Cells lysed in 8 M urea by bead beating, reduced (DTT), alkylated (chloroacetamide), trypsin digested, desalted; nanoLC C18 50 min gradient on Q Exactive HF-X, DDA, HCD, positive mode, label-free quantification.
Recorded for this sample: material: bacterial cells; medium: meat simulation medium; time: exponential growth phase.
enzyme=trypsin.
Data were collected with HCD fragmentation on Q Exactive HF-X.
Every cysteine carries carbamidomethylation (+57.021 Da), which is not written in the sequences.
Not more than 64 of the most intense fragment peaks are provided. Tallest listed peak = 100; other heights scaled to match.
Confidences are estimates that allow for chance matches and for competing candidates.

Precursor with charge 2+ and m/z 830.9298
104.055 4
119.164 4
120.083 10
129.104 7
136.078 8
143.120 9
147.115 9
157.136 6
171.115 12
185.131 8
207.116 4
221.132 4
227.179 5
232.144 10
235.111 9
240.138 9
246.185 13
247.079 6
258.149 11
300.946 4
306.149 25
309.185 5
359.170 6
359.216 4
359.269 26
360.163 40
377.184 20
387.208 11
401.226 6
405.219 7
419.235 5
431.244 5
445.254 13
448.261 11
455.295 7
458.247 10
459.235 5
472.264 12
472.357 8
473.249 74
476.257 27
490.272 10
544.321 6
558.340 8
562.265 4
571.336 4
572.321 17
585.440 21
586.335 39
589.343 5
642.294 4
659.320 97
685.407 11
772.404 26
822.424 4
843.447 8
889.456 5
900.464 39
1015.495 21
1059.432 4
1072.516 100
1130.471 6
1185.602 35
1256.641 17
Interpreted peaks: 120.083 -> imm(F), 143.120 -> a2, 157.136 -> AI-28 internal, 171.115 -> b2, 185.131 -> AI internal, 207.116 -> SF-28 internal, 232.144 -> y2, 235.111 -> SF internal, 240.138 -> b3-18, 258.149 -> b3, 306.149 -> SFA internal, 387.208 -> b4-18, 405.219 -> b4, 419.235 -> SFAI internal, 448.261 -> a5, 458.247 -> b5-18, 476.257 -> b5, 562.265 -> y5, 571.336 -> b6-18, 589.343 -> b6, 642.294 -> y6-17, 659.320 -> y6, 772.404 -> y7, 822.424 -> precursor-17^2, 843.447 -> y8, 889.456 -> b10, 900.464 -> y9, 1015.495 -> y10, 1072.516 -> y11, 1185.602 -> y12, 1256.641 -> y13
Call: AVSFAIGDGALPSNEGR
Probability: 0.99
Also possible: -
Elemental formula: C71H113N21O25; Mass error: +14.1 ppm; Share of listed intensity explained: 57%; Observed mass: 1659.845 Da